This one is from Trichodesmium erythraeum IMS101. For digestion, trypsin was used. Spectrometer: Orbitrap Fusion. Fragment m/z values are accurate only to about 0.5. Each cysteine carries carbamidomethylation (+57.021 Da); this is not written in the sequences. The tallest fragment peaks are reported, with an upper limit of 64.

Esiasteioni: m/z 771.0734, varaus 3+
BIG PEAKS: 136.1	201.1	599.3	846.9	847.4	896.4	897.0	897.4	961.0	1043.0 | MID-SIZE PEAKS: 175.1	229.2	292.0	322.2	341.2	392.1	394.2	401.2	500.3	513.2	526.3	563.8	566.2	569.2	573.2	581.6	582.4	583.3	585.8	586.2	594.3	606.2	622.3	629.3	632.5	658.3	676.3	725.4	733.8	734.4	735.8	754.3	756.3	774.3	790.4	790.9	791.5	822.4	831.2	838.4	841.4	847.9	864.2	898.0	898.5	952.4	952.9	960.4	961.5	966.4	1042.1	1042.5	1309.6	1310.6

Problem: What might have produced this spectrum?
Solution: DLYQVNIRPAEDANLVVPER
Confidence: near certain, 99%

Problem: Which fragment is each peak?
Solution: 136.1 imm. Y, 175.1 y1, 201.1 a2, 229.2 b2, 392.1 b3, 401.2 y3, 500.3 y4, 585.8 b10^2+, 599.3 y5, 733.8 y13^2+, 734.4 b13-18^2+, 790.4 y14^2+, 847.4 y15^2+, 897.0 y16^2+, 897.4 y8, 961.0 y17^2+, 1042.1 y18^2+, 1309.6 y12

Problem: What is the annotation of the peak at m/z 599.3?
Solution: What appears at m/z 599.3 is y5, namely the last 5 residues (VVPER), charge 1+.

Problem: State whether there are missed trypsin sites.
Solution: Missed sites: 0.

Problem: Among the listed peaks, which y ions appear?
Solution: y1, y3, y4, y5, y8, y12, y13, y14, y15, y16, y17 and y18.

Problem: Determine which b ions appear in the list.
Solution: b2, b3 and b10.